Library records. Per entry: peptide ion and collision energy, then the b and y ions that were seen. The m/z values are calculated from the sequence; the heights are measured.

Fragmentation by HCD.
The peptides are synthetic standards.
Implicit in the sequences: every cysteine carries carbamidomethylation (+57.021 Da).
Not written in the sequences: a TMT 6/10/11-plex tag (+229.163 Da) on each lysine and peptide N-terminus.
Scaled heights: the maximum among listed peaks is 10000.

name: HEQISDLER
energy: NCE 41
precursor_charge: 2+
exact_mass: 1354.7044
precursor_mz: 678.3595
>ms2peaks
175.119 Th / 10000 [y1]
304.162 Th / 900 [y2]
367.229 Th / 3701 [b1]
369.211 Th / 600 [b4++]
412.727 Th / 500 [b5++]
417.246 Th / 9600 [y3]
470.240 Th / 1500 [b6++]
496.272 Th / 3799 [b2]
532.273 Th / 800 [y4]
619.305 Th / 1000 [y5]
624.330 Th / 5498 [b3]
732.389 Th / 900 [y6]
737.414 Th / 1200 [b4]
824.446 Th / 500 [b5]
860.447 Th / 2000 [y7]
939.473 Th / 4800 [b6]
989.490 Th / 2600 [y8]
1052.557 Th / 400 [b7]
//

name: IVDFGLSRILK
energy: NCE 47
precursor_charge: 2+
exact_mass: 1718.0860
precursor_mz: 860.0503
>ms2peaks
343.254 Th / 10000 [b1]
376.276 Th / 6499 [y1]
423.292 Th / 100 [y5++]
442.323 Th / 3101 [b2]
489.360 Th / 3601 [y2]
557.350 Th / 8501 [b3]
559.332 Th / 500 [b8++]
581.879 Th / 1400 [y8++]
602.444 Th / 1801 [y3]
672.416 Th / 100 [b10++]
704.418 Th / 1400 [b4]
758.545 Th / 300 [y4]
761.440 Th / 2700 [b5]
845.577 Th / 400 [y5]
874.524 Th / 1200 [b6]
958.661 Th / 100 [y6]
961.556 Th / 600 [b7]
1015.683 Th / 400 [y7]
1117.657 Th / 200 [b8]
1162.751 Th / 2700 [y8]
1277.778 Th / 500 [y9]
1376.846 Th / 400 [y10]
//

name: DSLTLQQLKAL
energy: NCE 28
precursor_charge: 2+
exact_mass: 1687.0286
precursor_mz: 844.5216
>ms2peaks
345.197 Th / 3000 [b1]
432.229 Th / 1700 [b2]
545.313 Th / 1899 [b3]
560.397 Th / 1801 [y3]
572.369 Th / 1000 [y8++]
646.361 Th / 1600 [b4]
673.481 Th / 1200 [y4]
743.456 Th / 10000 [b9++]
759.445 Th / 2200 [b5]
778.974 Th / 8999 [b10++]
801.540 Th / 2300 [y5]
887.504 Th / 1300 [b6]
929.598 Th / 1700 [y6]
1015.562 Th / 1200 [b7]
1042.682 Th / 900 [y7]
1128.646 Th / 1000 [b8]
1143.730 Th / 1100 [y8]
1256.814 Th / 500 [y9]
1343.846 Th / 500 [y10]
//

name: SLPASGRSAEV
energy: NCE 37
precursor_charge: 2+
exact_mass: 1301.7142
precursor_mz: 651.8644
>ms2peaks
118.086 Th / 200 [y1]
247.129 Th / 400 [y2]
317.202 Th / 10000 [b1]
318.166 Th / 100 [y3]
430.286 Th / 9302 [b2]
437.225 Th / 200 [y9++]
449.769 Th / 3601 [b7++]
493.285 Th / 800 [b8++]
527.339 Th / 300 [b3]
528.804 Th / 700 [b9++]
561.299 Th / 200 [y5]
593.325 Th / 5098 [b10++]
598.376 Th / 3000 [b4]
618.321 Th / 500 [y6]
685.408 Th / 1801 [b5]
705.353 Th / 800 [y7]
742.430 Th / 900 [b6]
776.390 Th / 800 [y8]
873.442 Th / 9399 [y9]
986.527 Th / 2000 [y10]
//

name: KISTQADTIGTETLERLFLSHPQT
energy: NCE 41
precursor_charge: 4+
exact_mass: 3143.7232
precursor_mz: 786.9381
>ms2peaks
120.066 Th / 200 [y1]
248.124 Th / 1500 [y2]
294.218 Th / 900 [b1++]
345.177 Th / 5400 [y3]
350.760 Th / 800 [b2++]
394.276 Th / 1100 [b3++]
444.800 Th / 1000 [b4++]
508.829 Th / 3301 [b5++]
544.347 Th / 1400 [b6++]
587.428 Th / 1600 [b1]
601.861 Th / 10000 [b7++]
652.385 Th / 4700 [b8++]
708.927 Th / 1300 [b9++]
735.083 Th / 600 [b16+++]
737.438 Th / 1100 [b10++]
772.777 Th / 700 [b17+++]
787.544 Th / 300 [b3]
787.961 Th / 600 [b11++]
821.800 Th / 800 [b18+++]
852.483 Th / 500 [b12++]
859.495 Th / 900 [b19+++]
888.505 Th / 400 [b20+++]
903.006 Th / 400 [b13++]
1016.650 Th / 600 [b5]
1158.662 Th / 300 [b17++]
1202.714 Th / 1000 [b7]
1232.197 Th / 700 [b18++]
1288.739 Th / 400 [b19++]
1303.762 Th / 300 [b8]
1340.732 Th / 300 [y11]
//

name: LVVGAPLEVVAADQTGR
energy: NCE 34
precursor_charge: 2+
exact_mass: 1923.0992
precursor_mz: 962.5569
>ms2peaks
175.119 Th / 500 [y1]
333.188 Th / 500 [y3]
343.254 Th / 8701 [b1]
442.323 Th / 10000 [b2]
461.247 Th / 6299 [y4]
541.391 Th / 6602 [b3]
576.274 Th / 700 [y5]
598.413 Th / 5098 [b4]
647.311 Th / 600 [y6]
669.450 Th / 8701 [b5]
718.348 Th / 1100 [y7]
817.416 Th / 800 [y8]
879.586 Th / 500 [b7]
916.485 Th / 1801 [y9]
1008.629 Th / 1500 [b8]
1045.527 Th / 500 [y10]
1107.698 Th / 1100 [b9]
1158.611 Th / 300 [y11]
1206.766 Th / 800 [b10]
1255.664 Th / 7500 [y12]
1277.803 Th / 500 [b11]
1326.701 Th / 1200 [y13]
1383.723 Th / 5498 [y14]
1463.867 Th / 1200 [b13]
1482.791 Th / 3799 [y15]
1581.859 Th / 2300 [y16]
//

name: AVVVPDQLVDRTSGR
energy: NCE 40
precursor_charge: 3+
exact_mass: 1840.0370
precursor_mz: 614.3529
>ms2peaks
175.119 Th / 2200 [y1]
232.140 Th / 500 [y2]
288.664 Th / 6401 [y5++]
301.207 Th / 4099 [b1]
319.172 Th / 900 [y3]
346.178 Th / 200 [y6++]
395.712 Th / 300 [y7++]
400.276 Th / 7202 [b2]
420.220 Th / 2300 [y4]
452.254 Th / 400 [y8++]
499.344 Th / 10000 [b3]
516.283 Th / 7300 [y9++]
573.797 Th / 200 [y10++]
576.321 Th / 1100 [y5]
598.413 Th / 6802 [b4]
622.323 Th / 1700 [y11++]
671.857 Th / 500 [y12++]
721.392 Th / 600 [y13++]
770.926 Th / 400 [y14++]
810.492 Th / 1500 [b6]
833.970 Th / 200 [b14++]
938.551 Th / 400 [b7]
1031.559 Th / 100 [y9]
1243.639 Th / 300 [y11]
//

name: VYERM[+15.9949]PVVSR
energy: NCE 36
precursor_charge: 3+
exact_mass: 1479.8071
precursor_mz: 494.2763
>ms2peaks
175.119 Th / 4707 [y1]
262.151 Th / 1177 [y2]
279.174 Th / 2354 [y5++]
329.239 Th / 2354 [b1]
361.219 Th / 2942 [y3]
389.226 Th / 7061 [b4++]
430.742 Th / 1765 [y7++]
460.288 Th / 1765 [y4]
462.744 Th / 1177 [b5++]
492.302 Th / 2942 [b2]
557.341 Th / 10000 [y5]
560.805 Th / 588 [b7++]
621.345 Th / 4707 [b3]
//

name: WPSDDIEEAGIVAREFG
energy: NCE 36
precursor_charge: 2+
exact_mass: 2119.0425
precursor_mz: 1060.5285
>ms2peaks
416.250 Th / 10000 [b1]
579.289 Th / 500 [y5]
678.357 Th / 600 [y6]
715.361 Th / 2000 [b4]
830.388 Th / 2600 [b5]
848.462 Th / 1000 [y8]
852.907 Th / 600 [y16++]
919.500 Th / 3101 [y9]
943.472 Th / 600 [b6]
1048.542 Th / 2000 [y10]
1072.515 Th / 600 [b7]
1177.585 Th / 1100 [y11]
1201.557 Th / 600 [b8]
1272.595 Th / 800 [b9]
1290.669 Th / 3401 [y12]
1329.616 Th / 1200 [b10]
1405.696 Th / 2400 [y13]
1704.807 Th / 4700 [y16]
//